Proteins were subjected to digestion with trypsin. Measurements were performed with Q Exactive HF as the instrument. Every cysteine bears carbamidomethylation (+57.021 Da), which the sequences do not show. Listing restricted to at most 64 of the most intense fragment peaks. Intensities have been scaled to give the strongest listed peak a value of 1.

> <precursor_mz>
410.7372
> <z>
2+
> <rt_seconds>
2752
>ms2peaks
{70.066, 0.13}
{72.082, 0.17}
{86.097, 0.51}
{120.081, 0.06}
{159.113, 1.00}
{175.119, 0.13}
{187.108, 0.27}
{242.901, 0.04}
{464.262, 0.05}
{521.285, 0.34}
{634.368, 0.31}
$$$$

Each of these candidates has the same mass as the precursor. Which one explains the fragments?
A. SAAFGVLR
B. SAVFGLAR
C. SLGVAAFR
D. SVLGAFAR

D.

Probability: 0.99
Fragment annotation: 72.082 Imm-V, 86.097 Imm-L/I, 120.081 Imm-F, 159.113 a2, 175.119 y1, 187.108 b2, 464.262 y4, 521.285 y5, 634.368 y6